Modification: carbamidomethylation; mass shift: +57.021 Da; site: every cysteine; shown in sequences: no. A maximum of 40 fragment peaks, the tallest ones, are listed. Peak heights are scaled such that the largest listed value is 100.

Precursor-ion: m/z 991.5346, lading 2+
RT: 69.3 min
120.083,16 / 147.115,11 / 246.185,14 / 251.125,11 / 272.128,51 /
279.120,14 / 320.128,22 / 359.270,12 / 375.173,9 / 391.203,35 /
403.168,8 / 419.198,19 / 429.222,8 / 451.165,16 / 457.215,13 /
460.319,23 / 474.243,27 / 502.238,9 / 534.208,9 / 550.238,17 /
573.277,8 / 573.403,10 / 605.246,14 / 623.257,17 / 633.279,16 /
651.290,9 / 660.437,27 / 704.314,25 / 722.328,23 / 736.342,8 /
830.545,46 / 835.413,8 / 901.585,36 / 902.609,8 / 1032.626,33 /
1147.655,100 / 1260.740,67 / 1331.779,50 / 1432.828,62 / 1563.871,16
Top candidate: VGDFMTAIDMAGLSLTLVK, 99%
Calculated mass: 1981.0264 Da | Matched intensity: 83% | Bonds covered: 15 of 18 | Protein's organism: Carnobacterium divergens | Precursor neutral mass: 1981.055 Da | Stretches of unproven order: V1-D3, G12-L13
Explained peaks: immonium F (120.083); y1 (147.115); y2 (246.185); internal-FM-CO (251.125); b3 (272.128); internal-FM (279.120); internal-GDF (320.128); y3 (359.270); a4 (391.203); b4 (419.198); y4 (460.319); b5 (550.238); y5 (573.403); b6-H2O (633.279); b6 (651.290); y6 (660.437); b7-H2O (704.314); b7 (722.328); y8 (830.545); b8 (835.413); y9 (901.585); y10 (1032.626); y11 (1147.655); y12 (1260.740); y13 (1331.779); y14 (1432.828); y15 (1563.871)

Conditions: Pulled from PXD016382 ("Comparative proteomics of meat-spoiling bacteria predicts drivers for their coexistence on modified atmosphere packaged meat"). The sample: material: bacterial cells; medium: meat simulation medium; time: exponential growth phase. The protease here was trypsin. Run on Q Exactive HF-X, fragmented with HCD.